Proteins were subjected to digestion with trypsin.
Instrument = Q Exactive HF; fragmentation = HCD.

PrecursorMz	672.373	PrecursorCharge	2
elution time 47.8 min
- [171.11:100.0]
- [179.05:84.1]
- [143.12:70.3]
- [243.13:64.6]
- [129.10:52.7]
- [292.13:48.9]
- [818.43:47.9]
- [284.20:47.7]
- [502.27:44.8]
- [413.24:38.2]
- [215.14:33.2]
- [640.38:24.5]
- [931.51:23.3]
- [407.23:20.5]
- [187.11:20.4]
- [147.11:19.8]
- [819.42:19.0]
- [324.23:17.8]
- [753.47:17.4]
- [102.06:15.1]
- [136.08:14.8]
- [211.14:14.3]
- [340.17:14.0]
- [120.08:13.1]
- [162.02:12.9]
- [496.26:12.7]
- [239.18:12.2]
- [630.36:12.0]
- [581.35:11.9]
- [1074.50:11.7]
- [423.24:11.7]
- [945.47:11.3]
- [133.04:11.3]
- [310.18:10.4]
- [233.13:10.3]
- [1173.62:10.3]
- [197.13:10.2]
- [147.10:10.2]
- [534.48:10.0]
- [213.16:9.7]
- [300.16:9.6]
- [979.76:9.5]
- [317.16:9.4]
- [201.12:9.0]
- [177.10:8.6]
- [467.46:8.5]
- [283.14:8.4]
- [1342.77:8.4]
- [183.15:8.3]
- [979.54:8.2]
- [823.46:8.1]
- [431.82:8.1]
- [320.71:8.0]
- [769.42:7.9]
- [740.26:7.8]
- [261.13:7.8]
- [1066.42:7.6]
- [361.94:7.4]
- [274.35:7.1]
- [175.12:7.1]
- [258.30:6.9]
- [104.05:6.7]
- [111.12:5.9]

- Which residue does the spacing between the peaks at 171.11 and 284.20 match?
  A gap of 113.09 fits leucine or isoleucine (L/I), residue mass 113.08.

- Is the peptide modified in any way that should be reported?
  Yes, this peptide has carbamidomethylation on C12.

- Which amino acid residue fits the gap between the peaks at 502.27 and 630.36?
  The gap amounts to 128.09; the matching residue is lysine (K) at residue mass 128.09.

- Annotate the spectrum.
  179.05 is y(1) +C(cam) | 292.13 is y(2) +L | 502.27 is y(4) +PI | 630.36 is y(5) +K | 818.43 is y(7) +GM | 931.51 is y(8) +I | 1173.62 is y(10) +LE | 171.11 is b(2) +AV | 284.20 is b(3) +L | 413.24 is b(4) +E | 143.12 is a(2) | 183.15 is PI-CO internal | 211.14 is PI internal | 213.16 is VL internal | 215.14 is LE-CO internal | 243.13 is LE internal | 300.16 is EIG internal | 317.16 is GMK internal | 324.23 is PIL internal | 102.06 is immonium E | 104.05 is immonium M | 133.04 is immonium C(cam)

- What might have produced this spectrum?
  AVLEIGMKPILC(cam) (99%)